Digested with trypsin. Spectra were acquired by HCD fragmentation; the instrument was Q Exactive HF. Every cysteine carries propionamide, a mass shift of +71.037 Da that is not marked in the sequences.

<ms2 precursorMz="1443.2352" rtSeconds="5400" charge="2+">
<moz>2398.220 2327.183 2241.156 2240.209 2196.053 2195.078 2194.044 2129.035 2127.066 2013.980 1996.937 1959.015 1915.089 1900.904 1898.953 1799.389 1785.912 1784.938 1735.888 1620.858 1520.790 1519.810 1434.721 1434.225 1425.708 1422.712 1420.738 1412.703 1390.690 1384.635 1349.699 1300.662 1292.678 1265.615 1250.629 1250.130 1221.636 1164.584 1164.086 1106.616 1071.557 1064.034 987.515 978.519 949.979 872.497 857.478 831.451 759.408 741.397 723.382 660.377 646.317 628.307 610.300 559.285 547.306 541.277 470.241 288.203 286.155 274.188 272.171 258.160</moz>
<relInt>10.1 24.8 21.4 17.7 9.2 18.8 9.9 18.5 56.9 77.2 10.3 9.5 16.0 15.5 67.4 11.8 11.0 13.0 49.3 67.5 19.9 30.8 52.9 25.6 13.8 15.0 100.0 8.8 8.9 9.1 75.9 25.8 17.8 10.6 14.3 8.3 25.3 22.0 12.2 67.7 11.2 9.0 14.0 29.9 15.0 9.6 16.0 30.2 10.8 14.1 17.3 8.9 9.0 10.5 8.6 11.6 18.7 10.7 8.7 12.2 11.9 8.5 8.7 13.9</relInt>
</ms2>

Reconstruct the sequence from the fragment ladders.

Given a precursor m/z of 1443.2352 and a charge of 2+, the neutral mass equals 2884.456 Da.

y ladder as read from the C-terminus, with water plus a proton (19.018) as the base:
y2 274.188: +255.170 = possibly R + V (order not shown)
y4 547.306: +273.118 = possibly C(+71.04) + V, or S + W (order not shown)
y5 660.377: +113.071 = L/I
y7 831.451: +171.074 = possibly G + N (order not shown)
y8 978.519: +147.068 = F
y9 1106.616: +128.097 = K
y10 1221.636: +115.020 = D
y11 1292.678: +71.042 = A
y12 1349.699: +57.021 = G
y13 1420.738: +71.039 = A
y14 1519.810: +99.072 = V
y15 1620.858: +101.048 = T
y16 1735.888: +115.030 = D
y17 1898.953: +163.065 = Y
y18 2013.980: +115.027 = D
y19 2127.066: +113.086 = L/I
y21 2327.183: +200.117 = possibly L/I + S, or T + V (order not shown)
y22 2398.220: +71.037 = A
Beyond the last y ion, up to the whole peptide (MH+): 487.24 = a stretch that the mass alone does not identify

b ions read from the N-terminal end; the starting point is a proton (1.007):
b2 286.155: +285.148 = possibly E + R, or V + W (order not shown)
b? 559.285: +273.130 = possibly C(+71.04) + V, or S + W (order not shown)
b? 646.317: +87.032 = S
b? 759.408: +113.091 = L/I
b? 872.497: +113.089 = L/I
b? 987.515: +115.018 = D
b? 1265.615: +278.100 = possibly D + Y, or F + M (order not shown)

From b 286.155, y 2398.220 and the neutral mass: 202.10 = possibly A + M, or T + T (order not shown)

What the steps support is [285.148][202.10]ASLLDYDTVAGADKF[171.074]L[273.118][255.170]; they leave the rest open. L stands for leucine or isoleucine, which have the same mass.

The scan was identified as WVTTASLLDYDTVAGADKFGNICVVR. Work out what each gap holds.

285.148: WV, 285.148 by calculation
202.10: TT, 202.095 by calculation
171.074: GN, 171.064 by calculation
273.118: C[+71.0371]V, 273.115 by calculation
255.170: VR, 255.170 by calculation
Its calculated mass is 2884.443 Da, and the precursor gives 2884.456.

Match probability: 0.99
Annotated peaks: 258.160 (a2), 274.188 (y2), 286.155 (b2), 470.241 (b4-H2O), 541.277 (b5-H2O), 547.306 (y4), 559.285 (b5), 628.307 (b6-H2O), 646.317 (b6), 660.377 (y5), 741.397 (b7-H2O), 759.408 (b7), 831.451 (y7), 872.497 (b8), 949.979 (y17(2+)), 978.519 (y8), 987.515 (b9), 1064.034 (y19(2+)), 1106.616 (y9), 1164.086 (y21(2+)), 1164.584 (y21(2+) M+1), 1221.636 (y10), 1250.130 (y23(2+)), 1250.629 (y23(2+) M+1), 1265.615 (b11), 1292.678 (y11), 1300.662 (y24(2+)), 1349.699 (y12), 1420.738 (y13), 1434.225 (prec-H2O(2+)), 1434.721 (prec-NH3(2+)), 1519.810 (y14), 1620.858 (y15), 1735.888 (y16), 1898.953 (y17), 1996.937 (y18-NH3), 2013.980 (y18), 2127.066 (y19), 2327.183 (y21), 2398.220 (y22)